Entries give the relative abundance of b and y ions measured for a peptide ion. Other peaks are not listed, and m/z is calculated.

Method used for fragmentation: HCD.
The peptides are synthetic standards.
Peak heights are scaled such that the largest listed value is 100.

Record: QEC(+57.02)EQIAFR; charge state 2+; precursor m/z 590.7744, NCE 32
393.224 <100> <y3>
923.440 <63> <y7>
634.367 <54> <y5>
506.309 <53> <y4>
763.410 <39> <y6>
322.187 <32> <y2>
175.119 <31> <y1>
258.108 <19> <b2>
418.139 <19> <b3>
1052.483 <10> <y8>
462.224 <6> <y7^2>
547.182 <6> <b4>

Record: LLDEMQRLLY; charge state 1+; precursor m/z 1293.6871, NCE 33
952.492 <100> <y7>
823.449 <24> <y6>
886.445 <24> <b7>
1112.613 <16> <b9>
471.245 <11> <b4>
999.529 <9> <b8>
602.285 <8> <b5>
1067.519 <6> <y8>
564.350 <5> <y4>
692.409 <4> <y5>
730.344 <4> <b6>
227.175 <3> <b2>

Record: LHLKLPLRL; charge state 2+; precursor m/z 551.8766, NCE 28
852.603 <100> <y7>
251.150 <83> <b2>
495.335 <71> <y8^2>
739.519 <62> <y6>
364.234 <35> <b3>
611.424 <28> <y5>
498.340 <25> <y4>
605.413 <10> <b5>
132.102 <7> <y1>
486.329 <5> <b8^2>
492.329 <5> <b4>
426.805 <2> <y7^2>

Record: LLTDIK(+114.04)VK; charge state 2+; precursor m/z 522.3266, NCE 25
817.478 <100> <y6>
227.175 <39> <b2>
716.430 <14> <y5>
409.243 <10> <y6^2>
488.319 <9> <y3>
601.403 <9> <y4>
930.562 <9> <y7>
465.785 <7> <y7^2>
328.223 <5> <b3>
443.250 <4> <b4>
147.113 <3> <y1>
246.181 <3> <y2>
897.540 <2> <b7>
556.334 <1> <b5>
798.472 <1> <b6>

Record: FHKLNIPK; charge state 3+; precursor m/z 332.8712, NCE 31
244.166 <100> <y2>
147.113 <56> <y1>
285.135 <35> <b2>
425.269 <24> <y7^2>
584.377 <12> <y5>
640.357 <11> <b5>
526.314 <10> <b4>
712.472 <8> <y6>
357.250 <6> <y3>
413.230 <6> <b3>
471.293 <5> <y4>
753.441 <5> <b6>
356.739 <4> <y6^2>
377.224 <3> <b6^2>

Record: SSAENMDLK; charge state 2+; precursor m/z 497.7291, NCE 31
820.387 <100> <y7>
749.350 <64> <y6>
620.307 <56> <y5>
260.197 <48> <y2>
175.071 <41> <b2>
147.113 <26> <y1>
375.224 <20> <y3>
907.419 <16> <y8>
506.264 <15> <y4>
246.108 <2> <b3>
454.213 <1> <y8^2>

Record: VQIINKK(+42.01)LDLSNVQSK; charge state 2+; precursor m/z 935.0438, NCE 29
228.134 <100> <b2>
341.218 <78> <b3>
1173.647 <33> <y10>
1003.542 <26> <y9>
1415.785 <26> <y12>
234.145 <23> <y2>
890.458 <23> <y8>
362.203 <22> <y3>
662.347 <22> <y6>
775.431 <19> <y7>
821.480 <17> <y14^2>
754.446 <15> <b13^2>
461.272 <12> <y4>
979.630 <11> <b8>
1094.657 <11> <b9>
1528.869 <11> <y13>
454.302 <10> <b4>
575.315 <10> <y5>
866.546 <10> <b7>
147.113 <5> <y1>
764.938 <5> <y13^2>
708.396 <3> <y12^2>

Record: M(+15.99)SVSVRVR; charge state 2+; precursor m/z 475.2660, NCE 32
175.119 <100> <y1>
616.389 <42> <y5>
401.748 <39> <y7^2>
235.075 <33> <b2>
358.232 <29> <y6^2>
334.143 <19> <b3>
274.187 <18> <y2>
715.457 <16> <y6>
676.345 <13> <b6>
308.698 <12> <y5^2>
802.489 <12> <y7>
775.413 <11> <b7>
529.357 <10> <y4>
265.182 <4> <y4^2>

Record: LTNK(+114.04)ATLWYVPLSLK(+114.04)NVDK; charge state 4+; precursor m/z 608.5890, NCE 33
564.325 <100> <y9^2>
1127.642 <84> <y9>
917.505 <46> <y7>
717.389 <22> <y5>
743.405 <18> <b6>
613.859 <17> <y10^2>
856.489 <16> <b7>
475.251 <13> <y4>
642.357 <13> <b5>
830.473 <13> <y6>
1030.589 <12> <y8>
215.139 <11> <b2>
262.140 <10> <y2>
147.113 <9> <y1>
1226.710 <6> <y10>
459.256 <5> <y7^2>
571.320 <5> <b4>
1042.568 <5> <b8>
415.740 <4> <y6^2>
695.390 <4> <y11^2>
1205.631 <4> <b9>
521.788 <3> <b8^2>
597.333 <3> <y14^3>
788.430 <3> <y12^2>
329.182 <2> <b3>
361.208 <2> <y3>
372.206 <2> <b6^2>
515.798 <2> <y8^2>
701.380 <2> <b11^2>
773.422 <2> <y18^3>
1389.774 <2> <y11>
359.198 <1> <y5^2>

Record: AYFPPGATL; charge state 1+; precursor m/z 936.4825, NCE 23
555.314 <100> <y6>
702.382 <18> <y7>
704.340 <15> <b7>
805.388 <7> <b8>
479.229 <3> <b4>
382.176 <2> <b3>
458.261 <2> <y5>
633.303 <2> <b6>
235.108 <1> <b2>

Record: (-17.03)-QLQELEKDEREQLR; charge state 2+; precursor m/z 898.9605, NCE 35
353.182 <100> <b3>
482.225 <78> <b4>
175.119 <72> <y1>
830.448 <61> <y6>
537.289 <52> <y8^2>
658.352 <47> <y10^2>
967.473 <41> <b8>
416.262 <23> <y3>
545.304 <21> <y4>
225.123 <16> <b2>
701.405 <16> <y5>
595.309 <12> <b5>
288.203 <11> <y2>
601.810 <11> <y9^2>
473.241 <8> <y7^2>
724.351 <8> <b6>
945.475 <8> <y7>
1622.802 <8> <b13>
1096.516 <6> <b9>
1509.718 <6> <b12>
722.873 <5> <y11^2>
755.363 <5> <b12^2>
1252.617 <5> <b10>
786.902 <4> <y12^2>
811.905 <4> <b13^2>
1073.570 <4> <y8>
691.333 <3> <b11^2>
1202.612 <3> <y9>
1315.696 <3> <y10>
1381.659 <3> <b11>

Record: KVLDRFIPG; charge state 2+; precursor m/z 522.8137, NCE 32
173.092 <100> <y2>
817.457 <81> <y7>
872.535 <53> <b7>
916.525 <46> <y8>
759.451 <14> <b6>
704.373 <11> <y6>
436.771 <9> <b7^2>
589.346 <7> <y5>
228.171 <5> <b2>
380.229 <5> <b6^2>
612.383 <4> <b5>
286.176 <2> <y3>
306.695 <2> <b5^2>
456.282 <2> <b4>
485.298 <2> <b8^2>